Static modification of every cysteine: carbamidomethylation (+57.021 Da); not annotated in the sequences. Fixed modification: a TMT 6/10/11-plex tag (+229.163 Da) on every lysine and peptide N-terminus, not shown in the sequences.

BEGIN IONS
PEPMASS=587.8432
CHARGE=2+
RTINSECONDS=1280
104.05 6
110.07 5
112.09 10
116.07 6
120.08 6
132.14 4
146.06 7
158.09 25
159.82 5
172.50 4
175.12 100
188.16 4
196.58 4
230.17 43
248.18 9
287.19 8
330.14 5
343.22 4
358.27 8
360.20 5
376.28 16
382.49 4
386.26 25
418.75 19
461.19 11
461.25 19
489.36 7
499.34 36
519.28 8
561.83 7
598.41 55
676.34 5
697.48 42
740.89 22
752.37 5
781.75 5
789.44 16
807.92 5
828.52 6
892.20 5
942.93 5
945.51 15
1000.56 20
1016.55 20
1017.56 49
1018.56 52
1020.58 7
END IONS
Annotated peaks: 175.12: y(1) +R | 676.34: y(6) | 789.44: y(7) +L | 287.19: b(1) +G | 386.26: b(2) +V | 499.34: b(3) +L | 598.41: b(4) +V | 697.48: b(5) +V | 828.52: b(6) +M | 1000.56: b(8) +GD | 158.09: y(1)-NH3 | 330.14: y(3)-NH3 | 461.19: y(4)-NH3 | 358.27: a(2) | 104.05: M immonium | 112.09: R-NH3 immonium | 230.17: intact tag
Proposed sequence: GVLVVMGDR [firm, 99%]
PTMs: only the fixed ones
Molecular formula: C48[13C]4H92N13[15N]O14S
Precursor error: -2.1 ppm
Intensity explained: 56%
Bond coverage: 7 of 8
Precursor neutral mass: 1173.672 Da
Stretches of unproven order: G7-D8

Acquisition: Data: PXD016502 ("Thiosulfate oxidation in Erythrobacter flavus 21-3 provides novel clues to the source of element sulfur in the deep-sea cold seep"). The biological material was derived from Qipengyuania flava. Cells lysed in 8 M urea with sonication, reduced, alkylated and digested with trypsin; TMT labelled; high-pH reversed-phase fractionation into 18 fractions; nanoLC-MS/MS on a Q Exactive Plus with an EASY-nLC 1000. Experimental condition: strain: 21-3; genome: CP032228; material: cells; genotype: wild type; medium: 2216E marine broth in artificial seawater. enzyme=trypsin. Fragmentation: HCD; instrument: Q Exactive Plus.